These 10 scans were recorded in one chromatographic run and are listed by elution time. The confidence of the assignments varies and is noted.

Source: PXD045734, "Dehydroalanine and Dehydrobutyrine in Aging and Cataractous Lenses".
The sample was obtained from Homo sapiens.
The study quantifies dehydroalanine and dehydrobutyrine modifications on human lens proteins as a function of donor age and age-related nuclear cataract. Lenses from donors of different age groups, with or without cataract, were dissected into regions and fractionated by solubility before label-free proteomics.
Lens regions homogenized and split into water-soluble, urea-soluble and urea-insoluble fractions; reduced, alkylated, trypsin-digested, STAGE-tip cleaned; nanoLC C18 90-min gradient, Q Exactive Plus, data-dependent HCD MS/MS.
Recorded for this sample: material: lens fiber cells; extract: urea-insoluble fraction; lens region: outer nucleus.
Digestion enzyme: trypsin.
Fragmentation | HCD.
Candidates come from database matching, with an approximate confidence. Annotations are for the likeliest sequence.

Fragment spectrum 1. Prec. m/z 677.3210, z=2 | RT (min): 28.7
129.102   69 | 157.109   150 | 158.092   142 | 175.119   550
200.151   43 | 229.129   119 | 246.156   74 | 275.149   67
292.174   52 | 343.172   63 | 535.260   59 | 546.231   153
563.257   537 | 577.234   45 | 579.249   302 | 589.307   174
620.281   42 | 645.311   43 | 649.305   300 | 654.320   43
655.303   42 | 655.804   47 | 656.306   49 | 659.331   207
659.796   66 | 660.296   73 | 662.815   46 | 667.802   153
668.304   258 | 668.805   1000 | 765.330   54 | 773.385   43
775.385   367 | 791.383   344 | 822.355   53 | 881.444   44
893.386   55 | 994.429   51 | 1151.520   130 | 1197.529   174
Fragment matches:
  175.12 y1 +R
  246.16 y2 +A
  589.31 y6
  791.38 y7 +W(+15.99)
  1197.53 y10 +YQD
  563.26 b4
  765.33 b5 +W(+15.99)
  822.36 b6 +G
  893.39 b7 +A
  994.43 b8 +T
  157.11 y1-H2O
  158.09 y1-NH3
  229.13 y2-NH3
  343.17 y3-NH3
  546.23 b4-NH3
  292.17 a2
  535.26 a4
  668.30 p-H2O^2+
  668.81 p-NH3^2+
Rank 1: RYQDW(+15.99)GATNAR - likely, 75%
Measured neutral mass: 1352.627 Da

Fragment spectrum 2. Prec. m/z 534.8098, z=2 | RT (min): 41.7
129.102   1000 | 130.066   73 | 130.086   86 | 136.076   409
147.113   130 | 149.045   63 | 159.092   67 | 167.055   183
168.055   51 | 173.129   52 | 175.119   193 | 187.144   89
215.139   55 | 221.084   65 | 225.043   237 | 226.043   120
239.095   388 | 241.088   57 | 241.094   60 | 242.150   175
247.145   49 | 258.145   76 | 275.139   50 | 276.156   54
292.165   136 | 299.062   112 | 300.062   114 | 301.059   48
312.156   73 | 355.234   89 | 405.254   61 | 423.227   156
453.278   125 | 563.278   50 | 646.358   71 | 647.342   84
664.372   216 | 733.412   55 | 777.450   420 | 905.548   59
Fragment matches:
  147.11 y1 +K
  276.16 y2 +E
  423.23 y3 +F
  664.37 y5 +QI
  777.45 y6 +I
  905.55 y7 +K
  453.28 y7^2+
  292.17 b2 +YK
  405.25 b3 +I
  129.10 y1-H2O
  130.09 y1-NH3
  258.15 y2-H2O
  646.36 y5-H2O
  647.34 y5-NH3
  275.14 b2-NH3
  355.23 internal IQI
  136.08 imm Y
Rank 1: YKIQIFEK - confident, 99%
Modifications: none; Formula: C52H81N11O13; Calculated mass: 1067.6015 Da; Measured neutral mass: 1067.605 Da

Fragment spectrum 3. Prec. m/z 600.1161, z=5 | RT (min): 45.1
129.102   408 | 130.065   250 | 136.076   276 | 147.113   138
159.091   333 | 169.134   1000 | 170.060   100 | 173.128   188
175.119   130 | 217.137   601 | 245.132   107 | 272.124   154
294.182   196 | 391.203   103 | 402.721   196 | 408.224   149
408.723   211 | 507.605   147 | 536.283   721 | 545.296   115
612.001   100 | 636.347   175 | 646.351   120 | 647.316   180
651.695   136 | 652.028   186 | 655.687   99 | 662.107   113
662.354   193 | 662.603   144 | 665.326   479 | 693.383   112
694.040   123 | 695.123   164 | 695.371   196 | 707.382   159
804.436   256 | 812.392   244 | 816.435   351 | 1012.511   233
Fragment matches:
  147.11 y1 +K
  294.18 y2 +F
  408.22 y3 +N
  536.28 y5 +GA
  665.33 y6 +E
  812.39 y7 +F
  1012.51 y9 +SL
  245.13 b2 +LM
  129.10 y1-H2O
  647.32 y6-H2O
  217.14 a2
Rank 1: LMSFRPIK(+43.01)M(+15.99)DAQEHKISLFEGANFK - unlikely, 20%; else LMSFRPIKM(+15.99)DAQEHK(+43.01)ISLFEGANFK - unlikely, 10%
Too few site-determining ions to place the modification firmly.
Measured neutral mass: 2995.544 Da

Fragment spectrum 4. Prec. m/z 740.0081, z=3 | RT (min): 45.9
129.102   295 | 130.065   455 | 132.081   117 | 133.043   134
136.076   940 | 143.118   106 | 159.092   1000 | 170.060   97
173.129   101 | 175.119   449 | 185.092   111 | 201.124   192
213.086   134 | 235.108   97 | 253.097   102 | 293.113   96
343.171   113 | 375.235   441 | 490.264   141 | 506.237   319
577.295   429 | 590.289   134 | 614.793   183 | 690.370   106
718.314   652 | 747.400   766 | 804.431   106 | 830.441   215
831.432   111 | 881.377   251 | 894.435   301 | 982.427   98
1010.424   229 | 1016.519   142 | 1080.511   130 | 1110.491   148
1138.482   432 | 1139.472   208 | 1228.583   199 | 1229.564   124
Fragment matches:
  175.12 y1 +R
  375.24 y3 +SI
  490.26 y4 +D
  577.30 y5 +S
  690.37 y6 +L
  747.40 y7 +G
  894.44 y8 +M(+15.99)
  1080.51 y9 +W
  343.17 b3 +RGE
  506.24 b4 +Y
  718.31 b6 +PD
  881.38 b7 +Y
  1010.42 b8 +Q(+0.98)
  1138.48 b9 +Q
  830.44 y8-CH4SO
  1016.52 y9-CH4SO
  982.43 a8
  1110.49 a9
  173.13 internal LS-CO
  185.09 internal PD-CO
  201.12 internal LS
  213.09 internal PD
  293.11 internal EY
  136.08 imm Y
  159.09 imm W
Rank 1: RGEYPDYQ(+0.98)QWM(+15.99)GLSDSIR - probable, 95%
Modifications: deamidation on Q8 and oxidation on M11; Formula: C96H140N26O33S; Calculated mass: 2216.9797 Da; Measured neutral mass: 2217.002 Da

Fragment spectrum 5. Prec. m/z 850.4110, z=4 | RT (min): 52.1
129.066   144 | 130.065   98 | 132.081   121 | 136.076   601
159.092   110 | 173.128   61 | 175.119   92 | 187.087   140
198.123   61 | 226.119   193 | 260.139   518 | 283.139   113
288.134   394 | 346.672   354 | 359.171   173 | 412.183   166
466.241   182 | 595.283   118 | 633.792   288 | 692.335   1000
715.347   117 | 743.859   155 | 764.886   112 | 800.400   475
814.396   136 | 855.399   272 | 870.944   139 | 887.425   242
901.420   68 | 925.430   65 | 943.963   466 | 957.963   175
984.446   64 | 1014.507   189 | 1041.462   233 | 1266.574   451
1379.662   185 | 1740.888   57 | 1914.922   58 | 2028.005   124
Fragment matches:
  175.12 y1 +R
  466.24 y3 +YQ
  595.28 y4 +E
  692.34 y5 +P
  346.67 y5^2+
  855.40 y6 +Y
  984.45 y7 +E
  1041.46 y8 +G
  1266.57 y10 +PQ
  633.79 y10^2+
  1379.66 y11 +L
  129.07 internal AG
  198.12 internal PQ-CO
  226.12 internal PQ
  260.14 internal TW-CO
  283.14 internal PQG
  288.13 internal TW
  359.17 internal TWA
  412.18 internal PQGE
  136.08 imm Y
  159.09 imm W
Rank 1: GTWAVYERPNFAGYMYILPQGEYPEYQR - probable, 90%
Modifications: none; Formula: C159H220N38O44S; Calculated mass: 3397.5866 Da; Measured neutral mass: 3397.615 Da

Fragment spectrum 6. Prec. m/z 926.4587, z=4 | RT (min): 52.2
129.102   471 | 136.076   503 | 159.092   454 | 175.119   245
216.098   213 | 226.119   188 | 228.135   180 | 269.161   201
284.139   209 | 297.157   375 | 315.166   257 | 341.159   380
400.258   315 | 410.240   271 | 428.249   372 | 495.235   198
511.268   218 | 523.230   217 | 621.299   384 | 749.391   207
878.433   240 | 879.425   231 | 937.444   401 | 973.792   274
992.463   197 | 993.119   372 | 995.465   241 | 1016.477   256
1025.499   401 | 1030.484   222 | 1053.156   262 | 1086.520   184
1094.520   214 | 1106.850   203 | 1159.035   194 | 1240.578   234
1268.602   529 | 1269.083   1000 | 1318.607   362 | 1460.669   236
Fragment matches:
  175.12 y1 +R
  621.30 y5
  749.39 y6 +K
  878.43 y7 +E
  1025.50 y8 +F
  1030.48 y17^2+
  1094.52 y18^2+ +Q
  1159.04 y19^2+ +E
  1240.58 y20^2+ +Y
  1269.08 y21^2+ +G
  1318.61 y22^2+ +V
  879.43 y22^3+
  973.79 y24^3+ +PW
  1016.48 y26^3+ +AG
  216.10 b3 +AGS
  315.17 b4 +V
  428.25 b5 +L
  297.16 b4-H2O
  410.24 b5-H2O
  400.26 a5
  226.12 internal AGP
  228.14 internal VQ
  284.14 internal PW
  341.16 internal GPW
  136.08 imm Y
  159.09 imm W
Rank 1: AGSVLVQAGPWVGYEQANC(+57.02)KGEQ(+0.98)FVFEKGEYPR selected as M+1 - likely, 80%; else AGSVLVQ(+0.98)AGPWVGYEQAN(+0.98)C(+57.02)KGEQFVFEKGEYPR - unlikely, 10%
Measured neutral mass: 3701.806 Da (M+1 peak)

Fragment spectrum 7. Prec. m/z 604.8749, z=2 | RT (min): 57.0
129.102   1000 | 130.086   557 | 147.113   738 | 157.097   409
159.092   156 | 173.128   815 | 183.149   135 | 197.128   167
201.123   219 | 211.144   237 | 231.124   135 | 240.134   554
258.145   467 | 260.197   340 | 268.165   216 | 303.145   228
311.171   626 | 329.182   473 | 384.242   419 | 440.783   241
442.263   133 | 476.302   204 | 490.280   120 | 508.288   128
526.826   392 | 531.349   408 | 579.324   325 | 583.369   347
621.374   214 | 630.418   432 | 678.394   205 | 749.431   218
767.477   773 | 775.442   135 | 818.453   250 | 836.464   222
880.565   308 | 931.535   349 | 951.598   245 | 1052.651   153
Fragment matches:
  147.11 y1 +K
  260.20 y2 +L
  951.60 y8
  476.30 y8^2+
  258.15 b2 +KQ(+0.98)
  508.29 b4 +LH
  621.37 b5 +I
  129.10 y1-H2O
  130.09 y1-NH3
  240.13 b2-H2O
  490.28 b4-H2O
  931.54 b8-H2O
  311.17 internal AEK-H2O
  329.18 internal AEK
  442.26 internal IAEK
Rank 1: KQ(+0.98)LHIAEKLK - probable, 95%
Modifications: deamidation on Q2; Formula: C55H97N15O15; Calculated mass: 1207.7289 Da; Measured neutral mass: 1207.735 Da

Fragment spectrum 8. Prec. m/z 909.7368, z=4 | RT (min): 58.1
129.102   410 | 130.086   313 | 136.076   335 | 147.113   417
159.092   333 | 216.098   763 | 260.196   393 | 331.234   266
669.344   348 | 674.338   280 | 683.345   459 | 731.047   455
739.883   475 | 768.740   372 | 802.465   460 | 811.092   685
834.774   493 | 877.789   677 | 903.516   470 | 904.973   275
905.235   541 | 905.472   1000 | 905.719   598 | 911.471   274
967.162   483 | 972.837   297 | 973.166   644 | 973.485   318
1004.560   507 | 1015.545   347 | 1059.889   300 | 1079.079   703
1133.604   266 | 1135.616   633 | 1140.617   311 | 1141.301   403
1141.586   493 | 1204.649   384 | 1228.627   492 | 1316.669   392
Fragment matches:
  147.11 y1 +K
  260.20 y2 +I
  331.23 y3 +A
  802.47 y7
  903.52 y8 +T
  1004.56 y9 +T
  1133.60 y10 +Q(+0.98)
  1204.65 y11 +A
  1079.08 y19^2+
  1135.62 y20^2+ +L
  1059.89 y28^3+
  1140.62 y30^3+ +LE
  216.10 b2 +SQ
  1141.59 b10
  1228.63 b11 +S
  683.35 b12^2+ +H
  739.88 b13^2+ +L
  811.09 b21^3+
  834.77 b22^3+ +A
  877.79 b23^3+ +Q(+0.98)
  911.47 b24^3+ +T
  129.10 y1-H2O
  130.09 y1-NH3
  674.34 b12-H2O^2+
  904.97 p-H2O^4+
  905.24 p-NH3^4+
Rank 1: SQLEEGREVLSHLQAQRVELQAQ(+0.98)TTTLEQAIK selected as M+1 - likely, 75%; else SQLEEGREVLSHLQAQ(+0.98)RVELQAQ(+0.98)TTTLEQAIK - unlikely, 5%
Measured neutral mass: 3634.918 Da (M+1 peak)

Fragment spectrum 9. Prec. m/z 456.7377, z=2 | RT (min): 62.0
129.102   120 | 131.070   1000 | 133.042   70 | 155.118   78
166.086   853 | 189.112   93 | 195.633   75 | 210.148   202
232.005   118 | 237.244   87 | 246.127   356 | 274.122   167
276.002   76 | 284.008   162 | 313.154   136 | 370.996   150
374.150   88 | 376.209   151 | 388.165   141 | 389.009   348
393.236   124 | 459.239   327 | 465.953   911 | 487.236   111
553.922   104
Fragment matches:
  166.09 y1 +F
  313.15 y2 +F
  274.12 b2 +C(+57.02)I
  388.17 b4 +GG
  487.24 b5 +V
  133.04 a1
  246.13 a2
  459.24 a5
Rank 1: C(+57.02)IGGVIFF - confident, 99%
Modifications: carbamidomethylation on C1; Formula: C44H65N9O10S; Calculated mass: 911.4575 Da; Measured neutral mass: 911.461 Da

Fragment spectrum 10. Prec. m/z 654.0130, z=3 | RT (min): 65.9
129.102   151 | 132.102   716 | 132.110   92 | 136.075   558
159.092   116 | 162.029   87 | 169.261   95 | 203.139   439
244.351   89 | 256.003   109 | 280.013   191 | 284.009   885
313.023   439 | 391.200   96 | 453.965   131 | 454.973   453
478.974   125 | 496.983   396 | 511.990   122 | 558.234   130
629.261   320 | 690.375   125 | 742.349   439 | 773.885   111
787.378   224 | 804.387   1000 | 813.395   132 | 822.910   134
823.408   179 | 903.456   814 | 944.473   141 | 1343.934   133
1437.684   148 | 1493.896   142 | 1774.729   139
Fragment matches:
  132.10 y1 +L
  203.14 y2 +A
  944.47 y9
  391.20 b3 +KFD
  804.39 b7
  903.46 b8 +V
  787.38 b14^2+
  822.91 b15^2+ +A
  823.41 b15^2+ isotope
Rank 1: KFDLGQDVIDFTGHALAL - probable, 90%
Modifications: none; Formula: C90H138N22O27; Calculated mass: 1959.0102 Da; Measured neutral mass: 1959.017 Da